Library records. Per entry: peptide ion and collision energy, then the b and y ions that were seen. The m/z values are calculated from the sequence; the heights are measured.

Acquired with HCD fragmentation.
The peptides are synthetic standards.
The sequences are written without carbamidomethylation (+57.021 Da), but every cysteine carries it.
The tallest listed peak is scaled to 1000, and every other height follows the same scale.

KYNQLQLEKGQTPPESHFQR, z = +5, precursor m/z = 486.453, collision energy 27
136.074; 115 <Imm-Y>
175.119; 86 <y1+>
267.637; 65 <b4++>
294.156; 60 <y4++>
333.167; 59 <y8+++>
337.672; 158 <y5++>
406.208; 105 <b3+>
450.246; 76 <y3+>
450.720; 234 <y7++>
471.241; 242 <y12+++>
499.246; 1000 <y8++>
514.255; 208 <y13+++>
534.267; 657 <b4+>
549.770; 95 <y9++>
551.950; 832 <y14+++>
587.305; 90 <y4+>
594.636; 349 <y15+++>
642.310; 128 <y11++>
647.351; 289 <b5+>
674.337; 104 <y5+>
706.357; 131 <y12++>
770.879; 97 <y13++>
775.410; 89 <b6+>
803.379; 74 <y6+>
900.432; 227 <y7+>
997.485; 96 <y8+>

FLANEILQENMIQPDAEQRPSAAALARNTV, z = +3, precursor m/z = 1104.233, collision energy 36
261.160; 298 <b2+>
575.282; 235 <b5+>
677.881; 235 <y13++>
777.921; 1000 <y15++>
883.961; 374 <y17++>
886.510; 78 <y9+>
947.990; 188 <y18++>
1004.532; 199 <y19++>
1070.052; 165 <y20++>
1070.595; 413 <y11+>
1127.074; 413 <y21++>
1191.595; 245 <y22++>
1255.624; 416 <y23++>
1303.635; 79 <b11+>
1312.167; 276 <y24++>
1368.708; 105 <y25++>

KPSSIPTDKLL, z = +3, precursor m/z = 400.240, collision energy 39
132.102; 250 <y1+>
157.097; 135 <b3++>
226.155; 711 <b2+>
245.186; 74 <y2+>
295.181; 271 <y5++>
313.187; 483 <b3+>
343.708; 132 <y6++>
356.205; 29 <b7++>
373.281; 187 <y3+>
400.219; 1000 <b4+>
488.308; 74 <y4+>
513.303; 383 <b5+>
589.356; 125 <y5+>
686.408; 32 <y6+>

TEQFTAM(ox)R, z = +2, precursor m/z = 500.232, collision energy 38
175.119; 1000 <y1+>
231.098; 712 <b2+>
247.623; 63 <y4++>
322.154; 227 <y2+>
359.156; 262 <b3+>
393.191; 626 <y3+>
494.239; 790 <y4+>
641.308; 743 <y5+>
769.366; 409 <y6+>